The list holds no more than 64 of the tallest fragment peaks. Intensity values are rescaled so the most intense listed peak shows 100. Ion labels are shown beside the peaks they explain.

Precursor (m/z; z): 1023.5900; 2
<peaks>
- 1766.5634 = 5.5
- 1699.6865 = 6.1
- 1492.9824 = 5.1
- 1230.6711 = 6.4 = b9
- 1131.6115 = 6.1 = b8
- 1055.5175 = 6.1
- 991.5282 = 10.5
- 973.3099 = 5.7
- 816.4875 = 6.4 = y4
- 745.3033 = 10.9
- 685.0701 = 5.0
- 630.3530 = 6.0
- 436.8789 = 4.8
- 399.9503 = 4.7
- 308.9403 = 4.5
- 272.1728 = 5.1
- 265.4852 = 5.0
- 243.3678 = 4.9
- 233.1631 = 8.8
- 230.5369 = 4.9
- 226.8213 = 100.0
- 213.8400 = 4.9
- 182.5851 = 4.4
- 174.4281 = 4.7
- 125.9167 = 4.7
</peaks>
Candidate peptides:
1. [TMTpro]-GIDILDAEVHEVK[TMTpro] [0.60]
2. something unlisted [0.40]
Precursor neutral mass: 2045.165 Da

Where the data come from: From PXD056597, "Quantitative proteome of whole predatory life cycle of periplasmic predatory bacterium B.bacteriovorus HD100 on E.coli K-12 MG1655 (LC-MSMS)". Taxon: Bdellovibrio bacteriovorus HD100. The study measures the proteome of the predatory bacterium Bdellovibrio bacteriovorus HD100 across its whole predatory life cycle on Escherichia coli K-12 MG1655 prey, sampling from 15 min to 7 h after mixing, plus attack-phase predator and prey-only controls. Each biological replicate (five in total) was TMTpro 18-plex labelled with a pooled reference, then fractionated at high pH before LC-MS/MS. Conditions of this sample: strain: HD100 and K-12 MG1655; material: cell pellet; genotype: wild type; medium: Ca/HEPES buffer. Digestion protease: trypsin. Measurements were performed with Orbitrap Fusion Lumos as the instrument.